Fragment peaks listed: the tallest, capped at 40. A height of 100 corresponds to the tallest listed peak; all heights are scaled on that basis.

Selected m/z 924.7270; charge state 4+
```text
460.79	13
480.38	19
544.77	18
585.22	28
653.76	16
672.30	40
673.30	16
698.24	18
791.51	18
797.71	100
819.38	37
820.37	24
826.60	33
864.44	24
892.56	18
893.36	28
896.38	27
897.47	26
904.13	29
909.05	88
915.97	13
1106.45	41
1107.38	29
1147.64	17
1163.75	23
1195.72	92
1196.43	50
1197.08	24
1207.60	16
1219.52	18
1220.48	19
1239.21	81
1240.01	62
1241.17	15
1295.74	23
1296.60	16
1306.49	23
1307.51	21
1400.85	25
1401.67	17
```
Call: [+229.1629]-VTNGAFTGEISPGM[+15.9949]IK[+229.1629]DC[+57.0215]GATW[+31.9898]VVLGHSER - outside chance, 20%; or [+229.1629]-VTNGAFTGEISP[+15.9949]GMIK[+229.1629]DC[+57.0215]GATW[+31.9898]VVLGHSER - outside chance, 15%; or something else - favoured, 65%
Precursor neutral mass: 3694.879 Da
Assigned peaks for the leading candidate:
```text
460.79	13 [b7^2]
480.38	19 [n/a]
544.77	18 [n/a]
585.22	28 [y5]
653.76	16 [n/a]
672.30	40 [b5]
673.30	16 [b5+i]
698.24	18 [y6]
791.51	18 [n/a]
797.71	100 [y19^3]
819.38	37 [b6]
820.37	24 [b6+i]
826.60	33 [y20^3]
864.44	24 [n/a]
892.56	18 [n/a]
893.36	28 [n/a]
896.38	27 [y8]
897.47	26 [n/a]
904.13	29 [n/a]
909.05	88 [n/a]
915.97	13 [n/a]
1106.45	41 [b9]
1107.38	29 [b9+i]
1147.64	17 [n/a]
1163.75	23 [n/a]
1195.72	92 [y19^2]
1196.43	50 [b19-H2O^2]
1197.08	24 [n/a]
1207.60	16 [n/a]
1219.52	18 [b10]
1220.48	19 [n/a]
1239.21	81 [y20^2]
1240.01	62 [n/a]
1241.17	15 [n/a]
1295.74	23 [y21^2]
1296.60	16 [n/a]
1306.49	23 [b11]
1307.51	21 [b11+i]
1400.85	25 [b22^2]
1401.67	17 [n/a]
```

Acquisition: The biological source of the sample is Homo sapiens. Conditions of this sample: material: cultured cells (cell lysate); medium: RPMI with 10% FBS. The peptides result from digestion with trypsin. Fragmentation: CID; instrument: Orbitrap Fusion Lumos. The fragment scans are low resolution (about ±0.5 m/z).